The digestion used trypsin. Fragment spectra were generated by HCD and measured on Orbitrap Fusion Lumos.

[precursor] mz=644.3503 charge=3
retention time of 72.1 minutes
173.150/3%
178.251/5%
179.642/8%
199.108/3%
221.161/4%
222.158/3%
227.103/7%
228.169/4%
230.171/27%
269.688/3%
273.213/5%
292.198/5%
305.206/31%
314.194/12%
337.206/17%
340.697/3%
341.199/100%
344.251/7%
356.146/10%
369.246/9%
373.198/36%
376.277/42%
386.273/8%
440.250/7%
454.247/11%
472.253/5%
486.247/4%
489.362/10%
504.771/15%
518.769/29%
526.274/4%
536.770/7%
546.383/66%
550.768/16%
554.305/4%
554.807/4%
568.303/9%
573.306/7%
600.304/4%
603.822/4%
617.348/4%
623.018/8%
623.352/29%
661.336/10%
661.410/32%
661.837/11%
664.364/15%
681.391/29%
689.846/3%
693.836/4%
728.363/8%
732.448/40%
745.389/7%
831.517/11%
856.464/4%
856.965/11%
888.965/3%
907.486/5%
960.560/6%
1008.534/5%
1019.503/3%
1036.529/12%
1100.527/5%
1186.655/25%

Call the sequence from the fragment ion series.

The precursor's neutral mass is 1930.029 Da, given m/z 644.3503 and charge 3+.

y fragments, read from the C-terminus, starting with one water and one proton (19.018):
y1 376.277: +357.259 = K(+229.16)
y2 489.362: +113.085 = L/I
y3 546.383: +57.021 = G
y4 661.410: +115.027 = D
y5 732.448: +71.038 = A
y6 831.517: +99.069 = V
y7 960.560: +129.043 = E
y9 1186.655: +226.095 = perhaps E + P (order unknown)
How far from the last y ion to MH+? 744.38 = an open gap

Beginning at a proton (1.007), read the b ions from the N-terminus:
b1 386.273: +385.266 = R with the terminal +229.16
b(n) 745.389: +359.116 = an open gap
b(n) 1100.527: +355.138 = an open gap

These singly charged ions give only part of the sequence: [+229.1629]-R{359.116}{226.095}EVADGLK[+229.1629]. Leu and Ile weigh the same, so both are written L.

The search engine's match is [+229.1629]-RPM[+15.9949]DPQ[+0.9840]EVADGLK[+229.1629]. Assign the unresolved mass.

PM[+15.9949]D accounts for the 359.116 gap (calc. 359.115).
PQ[+0.9840] accounts for the 226.095 gap (calc. 226.095).
Its calculated mass is 1930.024 Da, and the precursor gives 1930.029.

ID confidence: 85%
Also possible: [+229.1629]-RP[+15.9949]MDPQ[+0.9840]EVADGLK[+229.1629] [10%]
Annotated peaks for the first candidate: y1 376.277; y2 489.362; y3 546.383; y4 661.410; y5 732.448; y6 831.517; y7 960.560; y9 1186.655; b1 386.273; b4 745.389; b4 2+ 373.198; b6 2+ 486.247; b7 1100.527; b7 2+ 550.768; b8 2+ 600.304; b4-CH4SO 681.391; b4-NH3 728.363; b6-CH4SO 907.486; b7-CH4SO 1036.529; p-CH4SO 3+ 623.018; int(PQ[+0.9840]E) 356.146; intact tag 230.171